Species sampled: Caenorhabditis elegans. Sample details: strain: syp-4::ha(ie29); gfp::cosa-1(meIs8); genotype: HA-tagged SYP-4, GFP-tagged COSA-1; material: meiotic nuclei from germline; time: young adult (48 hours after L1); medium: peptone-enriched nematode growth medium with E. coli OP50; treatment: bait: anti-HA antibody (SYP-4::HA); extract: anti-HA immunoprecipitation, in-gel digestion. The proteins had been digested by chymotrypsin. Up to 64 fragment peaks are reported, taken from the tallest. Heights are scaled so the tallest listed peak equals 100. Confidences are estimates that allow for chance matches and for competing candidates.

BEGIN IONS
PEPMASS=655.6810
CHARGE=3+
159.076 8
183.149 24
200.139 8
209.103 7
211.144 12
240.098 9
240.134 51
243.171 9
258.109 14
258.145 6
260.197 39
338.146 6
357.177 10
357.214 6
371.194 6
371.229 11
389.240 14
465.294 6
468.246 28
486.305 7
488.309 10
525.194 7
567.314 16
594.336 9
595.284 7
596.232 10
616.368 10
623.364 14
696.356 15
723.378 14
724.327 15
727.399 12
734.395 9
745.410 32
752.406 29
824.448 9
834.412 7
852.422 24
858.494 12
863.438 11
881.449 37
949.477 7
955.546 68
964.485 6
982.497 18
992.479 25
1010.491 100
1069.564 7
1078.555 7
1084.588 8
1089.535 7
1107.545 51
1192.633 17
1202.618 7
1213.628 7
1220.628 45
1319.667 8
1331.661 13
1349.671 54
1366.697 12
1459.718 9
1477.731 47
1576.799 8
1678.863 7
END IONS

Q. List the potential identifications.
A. SAKKAHEEEPIEQVEKL, almost certain, 99%

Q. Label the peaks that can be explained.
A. 1010.491 b9 | 955.546 y8 | 1349.671 b12 | 240.134 internal EK-H2O | 1107.545 b10 | 1477.731 b13 | 1220.628 b11 | 260.197 y2 | 881.449 b8 | 745.410 y6 | 752.406 b7 | 468.246 internal PIEQ | 992.479 b9-H2O | 183.149 internal PI-CO | 982.497 a9 | 1192.633 a11 | 567.314 internal PIEQV | 696.356 internal PIEQVE | 389.240 y3 | 258.109 internal EQ | 623.364 b6 | 1331.661 b12-H2O | 211.144 internal PI | 727.399 y6-H2O | 858.494 y7 | 863.438 b8-H2O | 371.229 y3-H2O | 488.309 y4 | 616.368 y5 | 357.177 internal EQV | 1459.718 b13-H2O | 243.171 y2-NH3 | 240.098 internal EQ-H2O | 734.395 b7-H2O | 200.139 internal AK | 1576.799 b14 | 159.076 b2 | 1084.588 y9 | 1202.618 b11-H2O | 1089.535 b10-H2O | 525.194 internal HEEE | 1213.628 y10 | 209.103 internal AH | 486.305 b5 | 1678.863 y14 | 357.214 internal VEK | 258.145 internal EK | 371.194 internal IEQ | 338.146 internal AHE | 465.294 internal KKAH

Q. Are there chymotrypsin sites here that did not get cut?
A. No missed sites.

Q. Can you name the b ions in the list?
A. b2, b5, b6, b7, b8, b9, b10, b11, b12, b13 and b14.